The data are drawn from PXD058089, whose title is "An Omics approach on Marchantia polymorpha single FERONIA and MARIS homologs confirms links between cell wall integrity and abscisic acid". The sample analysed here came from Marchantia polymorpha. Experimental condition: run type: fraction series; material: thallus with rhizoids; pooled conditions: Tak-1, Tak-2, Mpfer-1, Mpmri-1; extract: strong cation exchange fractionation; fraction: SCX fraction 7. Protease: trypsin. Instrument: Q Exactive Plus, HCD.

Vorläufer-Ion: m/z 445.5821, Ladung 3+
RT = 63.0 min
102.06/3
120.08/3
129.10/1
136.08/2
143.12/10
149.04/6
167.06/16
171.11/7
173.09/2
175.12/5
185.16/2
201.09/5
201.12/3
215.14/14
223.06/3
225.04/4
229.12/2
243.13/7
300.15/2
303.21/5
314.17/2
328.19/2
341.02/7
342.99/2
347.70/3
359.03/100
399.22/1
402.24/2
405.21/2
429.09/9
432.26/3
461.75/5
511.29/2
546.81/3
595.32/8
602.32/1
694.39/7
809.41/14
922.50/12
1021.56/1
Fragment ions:
- 175.12: y1
- 303.21: y2
- 432.26: y3
- 595.32: y4
- 694.39: y5
- 347.70: y5^2+
- 809.41: y6
- 405.21: y6^2+
- 922.50: y7
- 461.75: y7^2+
- 1021.56: y8
- 511.29: y8^2+
- 546.81: y9^2+
- 243.13: b2
- 314.17: b3
- 602.32: y10-H2O^2+
- 215.14: a2
- 300.15: internal EAV
- 328.19: internal VLD
- 399.22: internal AVLD
- 102.06: imm(E)
- 136.08: imm(Y)
First choice: LEAVLDVYEKR
ID confidence: 0.99
Formula: C60H99N15O19 | Calculated mass: 1333.7242 Da | Matched intensity: 37% | Backbone bonds with an ion: 9 of 10 | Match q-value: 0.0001 | Protein match: glutathione transferase (AXG93_412s1020, A0A176VP93) | Order not shown by the fragments: L1-E2